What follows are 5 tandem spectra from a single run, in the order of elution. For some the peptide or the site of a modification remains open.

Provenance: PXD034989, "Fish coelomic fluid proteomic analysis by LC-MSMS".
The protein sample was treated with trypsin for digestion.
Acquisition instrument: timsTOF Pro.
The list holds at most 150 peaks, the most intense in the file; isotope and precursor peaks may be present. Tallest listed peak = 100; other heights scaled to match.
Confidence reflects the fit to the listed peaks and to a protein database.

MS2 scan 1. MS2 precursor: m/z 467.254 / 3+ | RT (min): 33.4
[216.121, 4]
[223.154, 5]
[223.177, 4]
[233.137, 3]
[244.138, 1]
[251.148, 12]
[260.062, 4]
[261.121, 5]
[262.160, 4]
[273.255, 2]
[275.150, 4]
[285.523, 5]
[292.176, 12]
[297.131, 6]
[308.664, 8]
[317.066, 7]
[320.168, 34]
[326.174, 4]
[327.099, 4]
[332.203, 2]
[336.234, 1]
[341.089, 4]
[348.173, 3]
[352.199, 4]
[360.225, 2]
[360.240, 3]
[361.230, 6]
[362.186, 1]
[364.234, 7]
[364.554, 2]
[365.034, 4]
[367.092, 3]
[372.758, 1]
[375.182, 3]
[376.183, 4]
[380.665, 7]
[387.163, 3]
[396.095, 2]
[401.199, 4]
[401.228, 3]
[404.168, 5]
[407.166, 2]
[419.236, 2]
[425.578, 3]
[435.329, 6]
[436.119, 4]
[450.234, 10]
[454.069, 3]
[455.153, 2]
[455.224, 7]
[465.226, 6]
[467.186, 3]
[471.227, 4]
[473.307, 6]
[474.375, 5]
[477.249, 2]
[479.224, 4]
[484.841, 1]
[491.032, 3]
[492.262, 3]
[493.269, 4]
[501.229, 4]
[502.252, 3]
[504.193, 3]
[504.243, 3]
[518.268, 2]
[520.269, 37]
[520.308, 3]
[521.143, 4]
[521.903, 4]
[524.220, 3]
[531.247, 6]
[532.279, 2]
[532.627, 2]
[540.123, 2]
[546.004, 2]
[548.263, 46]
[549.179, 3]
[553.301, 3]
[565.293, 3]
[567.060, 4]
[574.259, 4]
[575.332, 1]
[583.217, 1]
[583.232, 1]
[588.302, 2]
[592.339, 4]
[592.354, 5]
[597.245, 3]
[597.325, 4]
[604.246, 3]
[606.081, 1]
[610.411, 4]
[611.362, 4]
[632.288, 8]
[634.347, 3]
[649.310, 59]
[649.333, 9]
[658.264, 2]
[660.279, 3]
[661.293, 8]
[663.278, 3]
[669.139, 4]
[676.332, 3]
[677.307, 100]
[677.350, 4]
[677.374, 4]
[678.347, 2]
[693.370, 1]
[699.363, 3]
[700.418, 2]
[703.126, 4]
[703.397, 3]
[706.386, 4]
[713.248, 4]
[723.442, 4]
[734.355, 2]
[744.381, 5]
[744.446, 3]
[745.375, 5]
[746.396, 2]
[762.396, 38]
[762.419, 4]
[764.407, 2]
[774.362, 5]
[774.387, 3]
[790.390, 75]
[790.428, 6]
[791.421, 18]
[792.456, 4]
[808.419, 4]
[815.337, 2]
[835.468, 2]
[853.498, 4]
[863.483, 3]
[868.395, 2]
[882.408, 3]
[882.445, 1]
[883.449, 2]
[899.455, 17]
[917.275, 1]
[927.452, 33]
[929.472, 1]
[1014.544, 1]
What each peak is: 360.225: y3 +VNK | 473.307: y4 +I | 723.442: y6 +LH | 492.262: y8++ +ME | 320.168: b2 +RY | 548.263: b4 +PM | 677.307: b5 +E | 790.390: b6 +L | 927.452: b7 +H | 835.468: y7-NH3 | 532.279: y9-NH3++ | 531.247: b4-NH3 | 660.279: b5-NH3 | 455.224: b7-H2O++ | 292.176: a2 | 520.269: a4 | 649.310: a5 | 762.396: a6 | 899.455: a7 | 364.234: int LHI | 471.227: int PMEL
Best match: RYPMELHIVNK
Match confidence: 95%
Other possibilities: n/a
Elemental formula: C63H102N18O16S

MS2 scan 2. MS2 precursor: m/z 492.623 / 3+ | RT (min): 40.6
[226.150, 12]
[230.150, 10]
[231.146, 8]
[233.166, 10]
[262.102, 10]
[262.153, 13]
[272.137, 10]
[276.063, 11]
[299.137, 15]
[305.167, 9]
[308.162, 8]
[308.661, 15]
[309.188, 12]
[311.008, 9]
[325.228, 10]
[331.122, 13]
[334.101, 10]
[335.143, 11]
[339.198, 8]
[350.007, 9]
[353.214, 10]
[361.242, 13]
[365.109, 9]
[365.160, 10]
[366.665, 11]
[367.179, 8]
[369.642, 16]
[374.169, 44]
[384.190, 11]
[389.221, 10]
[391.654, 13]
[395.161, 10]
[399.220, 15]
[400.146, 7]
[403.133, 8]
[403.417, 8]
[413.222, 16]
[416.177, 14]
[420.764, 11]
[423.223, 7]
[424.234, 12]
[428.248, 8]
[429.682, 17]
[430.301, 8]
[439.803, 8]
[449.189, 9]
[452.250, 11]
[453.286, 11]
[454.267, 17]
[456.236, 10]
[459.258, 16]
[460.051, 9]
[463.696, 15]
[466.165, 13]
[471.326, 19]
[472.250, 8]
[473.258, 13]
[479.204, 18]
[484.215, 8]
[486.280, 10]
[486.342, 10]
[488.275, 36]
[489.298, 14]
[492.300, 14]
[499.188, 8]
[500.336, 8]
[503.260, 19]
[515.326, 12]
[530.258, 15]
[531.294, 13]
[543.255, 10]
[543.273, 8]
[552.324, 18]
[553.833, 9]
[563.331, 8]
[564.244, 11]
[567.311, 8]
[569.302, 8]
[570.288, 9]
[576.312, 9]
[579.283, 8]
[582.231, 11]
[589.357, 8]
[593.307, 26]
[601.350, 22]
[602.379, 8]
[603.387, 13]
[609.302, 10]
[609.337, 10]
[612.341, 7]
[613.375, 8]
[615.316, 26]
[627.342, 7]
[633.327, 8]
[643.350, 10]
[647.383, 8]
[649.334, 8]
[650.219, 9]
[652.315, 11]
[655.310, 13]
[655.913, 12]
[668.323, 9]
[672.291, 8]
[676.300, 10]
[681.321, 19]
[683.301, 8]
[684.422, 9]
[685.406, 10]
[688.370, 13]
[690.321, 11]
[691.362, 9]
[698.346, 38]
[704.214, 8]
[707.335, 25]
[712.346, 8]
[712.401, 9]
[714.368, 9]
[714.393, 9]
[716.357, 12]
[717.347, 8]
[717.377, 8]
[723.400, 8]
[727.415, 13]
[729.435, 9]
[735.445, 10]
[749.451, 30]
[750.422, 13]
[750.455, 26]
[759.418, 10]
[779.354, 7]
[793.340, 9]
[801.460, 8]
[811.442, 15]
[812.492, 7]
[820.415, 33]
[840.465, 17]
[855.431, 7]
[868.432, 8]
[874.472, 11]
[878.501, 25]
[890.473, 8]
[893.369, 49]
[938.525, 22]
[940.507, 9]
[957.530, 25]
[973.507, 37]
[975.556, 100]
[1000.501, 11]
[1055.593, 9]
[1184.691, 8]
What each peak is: 361.242: y3 +TLK | 489.298: y4 +Q | 602.379: y5 +L | 749.451: y6 +F | 878.501: y7 +E | 975.556: y8 +P | 488.275: y8++ | 552.324: y9++ +K | 727.415: b6 | 874.472: b7 +F | 957.530: y8-H2O | 750.455: y6 M+1
Best match: FKPKPEFLQTLK
Match confidence: 99%
Other possibilities: n/a
Elemental formula: C72H114N16O17

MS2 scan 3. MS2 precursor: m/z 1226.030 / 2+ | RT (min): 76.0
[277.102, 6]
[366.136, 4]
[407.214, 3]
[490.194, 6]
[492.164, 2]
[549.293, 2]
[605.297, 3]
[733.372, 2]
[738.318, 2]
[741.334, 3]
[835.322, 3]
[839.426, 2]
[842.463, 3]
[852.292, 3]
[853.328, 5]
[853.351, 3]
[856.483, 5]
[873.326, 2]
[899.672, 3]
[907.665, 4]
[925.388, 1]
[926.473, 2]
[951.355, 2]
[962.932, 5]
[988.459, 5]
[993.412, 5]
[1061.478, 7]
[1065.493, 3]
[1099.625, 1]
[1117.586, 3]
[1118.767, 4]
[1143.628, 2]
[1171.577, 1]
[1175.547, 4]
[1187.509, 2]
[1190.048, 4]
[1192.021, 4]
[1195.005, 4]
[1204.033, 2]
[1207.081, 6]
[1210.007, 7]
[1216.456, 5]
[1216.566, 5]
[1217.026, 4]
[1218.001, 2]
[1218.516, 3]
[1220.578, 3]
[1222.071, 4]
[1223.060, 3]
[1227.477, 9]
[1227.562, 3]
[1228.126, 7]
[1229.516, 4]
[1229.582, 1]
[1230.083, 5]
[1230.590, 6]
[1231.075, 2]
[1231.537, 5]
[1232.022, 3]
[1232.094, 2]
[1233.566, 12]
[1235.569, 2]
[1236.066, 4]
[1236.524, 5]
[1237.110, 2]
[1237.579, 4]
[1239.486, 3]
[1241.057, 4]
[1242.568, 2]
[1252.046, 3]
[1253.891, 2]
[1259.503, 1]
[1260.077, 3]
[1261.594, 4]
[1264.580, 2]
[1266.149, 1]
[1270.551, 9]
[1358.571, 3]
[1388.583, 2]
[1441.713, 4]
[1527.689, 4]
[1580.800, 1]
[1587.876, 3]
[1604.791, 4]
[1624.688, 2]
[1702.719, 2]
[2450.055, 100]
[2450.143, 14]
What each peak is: 605.297: y6 | 733.372: y8 +GA | 1527.689: y15 | 490.194: b5 | 738.318: b7 +FT | 853.328: b8 +D | 1388.583: b13 | 835.322: b8-H2O | 1217.026: prec-H2O++
Best match: DSMGVFTDAGLM[+15.9949]FESNGAGGTNTR
Match confidence: 90%
Other possibilities: n/a
Elemental formula: C100H155N29O39S2

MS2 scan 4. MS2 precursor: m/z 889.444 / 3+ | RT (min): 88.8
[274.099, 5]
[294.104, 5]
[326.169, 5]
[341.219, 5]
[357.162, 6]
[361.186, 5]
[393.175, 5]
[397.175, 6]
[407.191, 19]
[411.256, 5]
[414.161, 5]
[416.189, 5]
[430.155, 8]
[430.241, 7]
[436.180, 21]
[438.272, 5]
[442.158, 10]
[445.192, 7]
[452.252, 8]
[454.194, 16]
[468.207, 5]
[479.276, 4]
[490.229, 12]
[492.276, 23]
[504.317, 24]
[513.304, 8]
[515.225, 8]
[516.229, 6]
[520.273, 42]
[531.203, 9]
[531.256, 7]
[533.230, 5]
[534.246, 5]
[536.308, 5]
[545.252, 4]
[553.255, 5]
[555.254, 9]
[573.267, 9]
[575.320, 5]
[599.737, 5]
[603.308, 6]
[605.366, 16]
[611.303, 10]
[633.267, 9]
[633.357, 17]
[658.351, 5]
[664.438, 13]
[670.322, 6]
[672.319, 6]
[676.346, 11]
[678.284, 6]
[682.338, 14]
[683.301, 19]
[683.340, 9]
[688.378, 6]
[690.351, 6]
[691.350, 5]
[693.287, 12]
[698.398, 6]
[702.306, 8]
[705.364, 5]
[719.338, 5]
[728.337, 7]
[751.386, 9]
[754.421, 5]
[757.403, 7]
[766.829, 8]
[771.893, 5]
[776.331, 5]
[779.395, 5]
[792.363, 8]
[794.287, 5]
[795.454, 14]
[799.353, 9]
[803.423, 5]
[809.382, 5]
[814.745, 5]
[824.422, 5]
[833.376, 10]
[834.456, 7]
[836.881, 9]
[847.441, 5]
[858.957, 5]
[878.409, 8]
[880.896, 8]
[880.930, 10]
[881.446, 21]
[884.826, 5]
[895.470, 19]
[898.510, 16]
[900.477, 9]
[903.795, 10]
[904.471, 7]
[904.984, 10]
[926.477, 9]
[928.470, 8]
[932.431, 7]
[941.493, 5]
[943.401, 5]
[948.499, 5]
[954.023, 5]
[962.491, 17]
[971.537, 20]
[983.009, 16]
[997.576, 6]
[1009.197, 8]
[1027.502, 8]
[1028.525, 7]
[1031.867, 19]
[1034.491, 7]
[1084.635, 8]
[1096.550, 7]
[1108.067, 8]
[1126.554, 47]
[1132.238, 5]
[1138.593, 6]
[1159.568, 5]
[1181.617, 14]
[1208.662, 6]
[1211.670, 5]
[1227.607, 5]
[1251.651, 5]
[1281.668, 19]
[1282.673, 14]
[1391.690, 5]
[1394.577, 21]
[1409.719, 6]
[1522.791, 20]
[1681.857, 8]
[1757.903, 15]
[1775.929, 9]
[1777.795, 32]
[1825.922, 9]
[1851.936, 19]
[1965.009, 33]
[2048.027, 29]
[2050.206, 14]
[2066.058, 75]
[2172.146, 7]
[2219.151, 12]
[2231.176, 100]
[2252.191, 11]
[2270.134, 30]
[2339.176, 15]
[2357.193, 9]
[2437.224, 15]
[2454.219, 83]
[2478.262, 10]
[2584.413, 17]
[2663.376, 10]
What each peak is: 504.317: y4 | 698.398: y6 +GH | 795.454: y7 +P | 1281.668: y12 | 1409.719: y13 +Q | 705.364: y13++ | 1522.791: y14 +I | 1851.936: y17 +DDV | 926.477: y17++ | 1965.009: y18 +L | 983.009: y18++ | 2066.058: y19 +T | 2270.134: y21 +GF | 2357.193: y22 +S | 2454.219: y23 +P | 1227.607: y23++ | 397.175: b4 | 454.194: b5 +G | 702.306: b7 +FT | 1391.690: y13-H2O | 2048.027: y19-H2O | 1126.554: y21-H2O++ | 2339.176: y22-H2O | 2437.224: y23-NH3 | 436.180: b5-H2O | 341.219: int VIQ | 393.175: int SGFT | 445.192: int TLDD | 490.229: int PSGFT | 1282.673: y12 M+1
Best match: [-17.0265]-QTPSGFTLDDVIQTGVDNPGHPFIK
Match confidence: 99%
Other possibilities: n/a
Elemental formula: C120H180N30O39

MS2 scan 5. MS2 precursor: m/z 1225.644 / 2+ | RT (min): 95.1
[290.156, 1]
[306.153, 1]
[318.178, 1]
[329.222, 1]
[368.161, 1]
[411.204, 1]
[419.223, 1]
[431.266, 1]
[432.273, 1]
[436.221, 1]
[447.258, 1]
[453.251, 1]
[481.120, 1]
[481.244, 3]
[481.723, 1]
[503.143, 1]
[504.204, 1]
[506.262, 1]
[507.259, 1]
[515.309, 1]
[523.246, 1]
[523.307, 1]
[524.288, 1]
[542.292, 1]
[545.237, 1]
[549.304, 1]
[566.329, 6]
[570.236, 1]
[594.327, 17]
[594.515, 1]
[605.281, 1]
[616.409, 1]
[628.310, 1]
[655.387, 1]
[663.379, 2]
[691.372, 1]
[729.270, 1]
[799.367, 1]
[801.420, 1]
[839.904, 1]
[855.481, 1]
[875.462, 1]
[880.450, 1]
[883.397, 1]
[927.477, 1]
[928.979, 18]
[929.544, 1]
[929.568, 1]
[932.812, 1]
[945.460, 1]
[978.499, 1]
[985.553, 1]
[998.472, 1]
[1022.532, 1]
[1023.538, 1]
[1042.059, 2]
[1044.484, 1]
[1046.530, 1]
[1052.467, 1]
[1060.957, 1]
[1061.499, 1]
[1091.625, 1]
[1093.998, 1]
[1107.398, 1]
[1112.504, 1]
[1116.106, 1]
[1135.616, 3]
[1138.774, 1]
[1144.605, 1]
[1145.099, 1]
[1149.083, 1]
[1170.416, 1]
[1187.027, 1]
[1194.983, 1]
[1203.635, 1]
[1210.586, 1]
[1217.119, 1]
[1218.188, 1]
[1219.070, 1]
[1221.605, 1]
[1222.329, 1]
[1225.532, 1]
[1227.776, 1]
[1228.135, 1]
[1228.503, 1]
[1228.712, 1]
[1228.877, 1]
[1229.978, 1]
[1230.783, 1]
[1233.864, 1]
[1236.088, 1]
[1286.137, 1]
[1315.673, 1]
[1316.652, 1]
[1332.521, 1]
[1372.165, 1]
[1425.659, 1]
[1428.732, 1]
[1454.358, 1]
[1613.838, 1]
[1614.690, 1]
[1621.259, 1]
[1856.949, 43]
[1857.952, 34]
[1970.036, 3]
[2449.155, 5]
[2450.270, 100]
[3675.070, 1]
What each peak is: 1315.673: y12 | 880.450: y16++ | 1856.949: y17 +P | 928.979: y17++ | 1970.036: y18 +L | 1042.059: y19++ +L | 368.161: b3 +YGF | 481.244: b4 +L | 594.327: b5 +L | 691.372: b6 +P | 875.462: b8 +PS | 1022.532: b9 +F | 1135.616: b10 +I | 453.251: a4 | 566.329: a5 | 1217.119: prec-NH3++ | 2450.270: prec | 318.178: int GFL | 431.266: int GFLL | 542.292: int PPSFI | 1023.538: b9 M+1 | 1857.952: y17 M+1
Best match: YGFLLPPSFIPQAC[+57.0215]NEALLATK
Match confidence: 60%
Other possibilities: n/a